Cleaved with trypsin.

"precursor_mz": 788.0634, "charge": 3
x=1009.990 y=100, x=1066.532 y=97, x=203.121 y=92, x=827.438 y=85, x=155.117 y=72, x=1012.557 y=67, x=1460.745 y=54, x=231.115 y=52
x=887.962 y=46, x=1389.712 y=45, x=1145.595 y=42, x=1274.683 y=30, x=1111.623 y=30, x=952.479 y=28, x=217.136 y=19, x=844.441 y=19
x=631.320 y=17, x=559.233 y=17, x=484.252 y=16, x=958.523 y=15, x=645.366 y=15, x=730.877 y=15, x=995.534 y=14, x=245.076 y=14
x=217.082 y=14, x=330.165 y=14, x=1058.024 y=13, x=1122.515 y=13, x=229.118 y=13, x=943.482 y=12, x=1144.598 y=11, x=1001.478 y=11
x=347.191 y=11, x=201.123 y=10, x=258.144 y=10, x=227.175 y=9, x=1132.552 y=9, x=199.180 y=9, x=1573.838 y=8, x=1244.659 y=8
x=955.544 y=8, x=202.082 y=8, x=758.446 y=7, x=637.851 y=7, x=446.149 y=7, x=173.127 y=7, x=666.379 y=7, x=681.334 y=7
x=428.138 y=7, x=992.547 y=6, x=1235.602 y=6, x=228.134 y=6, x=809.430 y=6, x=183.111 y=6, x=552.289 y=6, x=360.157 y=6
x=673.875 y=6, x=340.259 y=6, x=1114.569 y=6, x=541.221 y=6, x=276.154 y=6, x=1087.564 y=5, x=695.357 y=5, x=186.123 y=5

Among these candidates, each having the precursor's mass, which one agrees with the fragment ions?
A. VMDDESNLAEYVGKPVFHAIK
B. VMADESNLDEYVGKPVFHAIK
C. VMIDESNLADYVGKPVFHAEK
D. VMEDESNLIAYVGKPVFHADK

C, VMIDESNLADYVGKPVFHAEK. Count of matched b and y ions: 2 for A, 2 for B, 20 for C and 3 for D.

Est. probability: 99%
What each peak is:
186.12 int GK
201.12 int ID-CO
202.08 int SN
203.12 a2
228.13 int NL
229.12 int ID
231.12 b2
245.08 int DE
258.14 y2-H2O
276.15 y2
330.17 y3-NH3
347.19 y3
360.16 int MID
446.15 int DESN
484.25 y4
552.29 int PVFHA
631.32 y5
637.85 y11++
681.33 int PVFHAE
695.36 y12++
730.88 y13++
809.43 y7-H2O
827.44 y7
844.44 y15++
887.96 y16++
943.48 y17-H2O++
952.48 y17++
995.53 y9-NH3
1001.48 y18-NH3++
1009.99 y18++
1012.56 y9
1058.02 y19-NH3++
1066.53 y19++
1111.62 y10
1274.68 y11
1389.71 y12
1460.75 y13
1573.84 y14
Probable co-eluting peptide: TDLVGEAELGSVVQR/2 at m/z 786.92, with b2 217.08, y6 645.37, y7 758.45, y9 958.52, y10 1087.56, y11 1144.60